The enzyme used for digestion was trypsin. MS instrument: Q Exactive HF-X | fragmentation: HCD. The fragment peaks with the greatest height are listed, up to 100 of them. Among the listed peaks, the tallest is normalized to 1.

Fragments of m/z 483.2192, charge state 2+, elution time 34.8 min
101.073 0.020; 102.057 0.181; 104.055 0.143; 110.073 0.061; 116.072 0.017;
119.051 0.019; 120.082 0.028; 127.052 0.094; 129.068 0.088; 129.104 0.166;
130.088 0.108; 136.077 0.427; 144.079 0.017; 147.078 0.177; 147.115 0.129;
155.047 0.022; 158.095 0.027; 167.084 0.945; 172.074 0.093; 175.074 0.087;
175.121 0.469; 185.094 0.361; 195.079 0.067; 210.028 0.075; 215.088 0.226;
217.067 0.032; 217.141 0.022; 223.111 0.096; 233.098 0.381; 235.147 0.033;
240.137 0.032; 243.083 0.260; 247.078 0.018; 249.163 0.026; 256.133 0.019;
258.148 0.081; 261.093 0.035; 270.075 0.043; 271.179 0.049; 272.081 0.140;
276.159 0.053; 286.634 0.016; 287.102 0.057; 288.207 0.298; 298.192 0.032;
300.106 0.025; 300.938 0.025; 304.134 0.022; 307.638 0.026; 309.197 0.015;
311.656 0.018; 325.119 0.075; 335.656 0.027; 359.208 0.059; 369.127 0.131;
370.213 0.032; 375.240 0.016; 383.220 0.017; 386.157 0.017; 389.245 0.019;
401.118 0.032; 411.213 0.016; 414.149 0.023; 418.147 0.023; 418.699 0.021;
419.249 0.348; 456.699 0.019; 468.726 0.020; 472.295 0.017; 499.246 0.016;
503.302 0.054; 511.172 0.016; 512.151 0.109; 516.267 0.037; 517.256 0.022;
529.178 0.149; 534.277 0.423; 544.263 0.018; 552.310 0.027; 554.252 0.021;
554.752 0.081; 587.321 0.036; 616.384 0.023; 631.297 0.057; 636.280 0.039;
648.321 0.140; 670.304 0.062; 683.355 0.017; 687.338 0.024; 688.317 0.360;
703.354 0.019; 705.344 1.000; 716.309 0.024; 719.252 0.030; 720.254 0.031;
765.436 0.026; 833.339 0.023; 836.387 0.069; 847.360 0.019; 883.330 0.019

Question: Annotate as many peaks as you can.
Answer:
m/z 102.057: a1
m/z 104.055: Imm-M
m/z 144.079: int. GN-28
m/z 158.095: y1-17
m/z 172.074: int. GN
m/z 175.121: y1
m/z 233.098: a2
m/z 243.083: b2-18
m/z 247.078: int. DM
m/z 261.093: b2
m/z 271.179: y2-17
m/z 287.102: int. GND
m/z 288.207: y2
m/z 300.106: b3-18
m/z 414.149: b4-18
m/z 418.147: int. MGND
m/z 418.699: y7^2+
m/z 419.249: y3
m/z 516.267: y4-18
m/z 517.256: y4-17
m/z 529.178: b5-18
m/z 534.277: y4
m/z 631.297: y5-17
m/z 648.321: y5
m/z 687.338: y6-18
m/z 688.317: y6-17
m/z 705.344: y6
m/z 836.387: y7

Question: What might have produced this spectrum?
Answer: EMGNDMIR (confidence 0.99)

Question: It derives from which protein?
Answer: ATP-binding cassette domain-containing protein (KII88_06350, A0AB35G047, Leuconostoc gelidum), residues 314 to 321 (other genes whose proteins hold it: 1).

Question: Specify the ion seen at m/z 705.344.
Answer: m/z 705.344 is identified as y6, representing the last 6 residues (GNDMIR), charge 1+.